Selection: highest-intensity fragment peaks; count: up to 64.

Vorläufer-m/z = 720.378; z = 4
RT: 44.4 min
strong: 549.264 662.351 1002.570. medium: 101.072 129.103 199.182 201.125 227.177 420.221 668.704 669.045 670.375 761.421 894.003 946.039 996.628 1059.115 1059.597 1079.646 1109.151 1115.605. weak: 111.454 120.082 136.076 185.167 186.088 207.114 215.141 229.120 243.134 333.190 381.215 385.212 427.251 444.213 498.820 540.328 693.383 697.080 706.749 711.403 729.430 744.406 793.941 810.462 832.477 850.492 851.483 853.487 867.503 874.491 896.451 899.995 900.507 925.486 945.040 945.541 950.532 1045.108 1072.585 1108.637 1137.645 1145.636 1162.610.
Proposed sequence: GAGQTSFSENLSLEEALKAAEKEILSR, probable, 90%
Elemental formula: C123H204N34O45
Matched intensity: 12%
Neutral mass: 2877.483 Da
Assigned peaks:
ion	m/z
y16++	894.003
a2	101.072
y20++	1115.605
y15++	850.492
b3	186.088
y8	945.541
immonium F	120.082
y14++	793.941
y17++	950.532
y13++	729.430
y7	874.491
Probable co-eluting peptide: ILAEKDPAKLPWKELGVDIVIESTGR (4+, m/z 720.16): b2 227.177, y3 333.190, y4 420.221, y5 549.264, y6 662.351, b6 670.375, y7 761.421, b10 1079.646

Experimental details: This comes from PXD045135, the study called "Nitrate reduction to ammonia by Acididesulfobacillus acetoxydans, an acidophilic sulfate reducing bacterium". Source organism: Acididesulfobacillus acetoxydans. Sample details: strain: DSM 29876; material: cells; medium: anoxic basal medium with glycerol and yeast extract; time: mid-exponential phase; treatment: nitrate as electron acceptor (20 mM nitrate). Protein digestion was performed with trypsin. The peptide ions were fragmented by HCD; the mass spectrometer was Orbitrap Exploris 480.